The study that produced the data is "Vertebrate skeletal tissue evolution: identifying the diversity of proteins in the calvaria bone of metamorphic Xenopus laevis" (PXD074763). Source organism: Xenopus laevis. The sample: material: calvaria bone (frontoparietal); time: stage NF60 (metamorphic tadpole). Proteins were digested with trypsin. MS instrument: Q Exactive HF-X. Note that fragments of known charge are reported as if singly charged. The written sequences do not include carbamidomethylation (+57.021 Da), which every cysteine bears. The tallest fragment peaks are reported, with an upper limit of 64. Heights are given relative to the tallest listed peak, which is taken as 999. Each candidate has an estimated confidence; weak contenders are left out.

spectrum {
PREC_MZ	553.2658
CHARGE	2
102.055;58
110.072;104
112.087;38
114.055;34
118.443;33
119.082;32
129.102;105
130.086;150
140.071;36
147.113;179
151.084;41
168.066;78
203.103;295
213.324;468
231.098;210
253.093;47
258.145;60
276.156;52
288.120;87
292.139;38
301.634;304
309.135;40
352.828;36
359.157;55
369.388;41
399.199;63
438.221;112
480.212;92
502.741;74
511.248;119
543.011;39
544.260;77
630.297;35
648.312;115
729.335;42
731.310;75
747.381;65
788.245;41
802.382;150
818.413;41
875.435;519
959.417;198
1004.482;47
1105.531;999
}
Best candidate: unidentified
Measured neutral mass: 1104.517 Da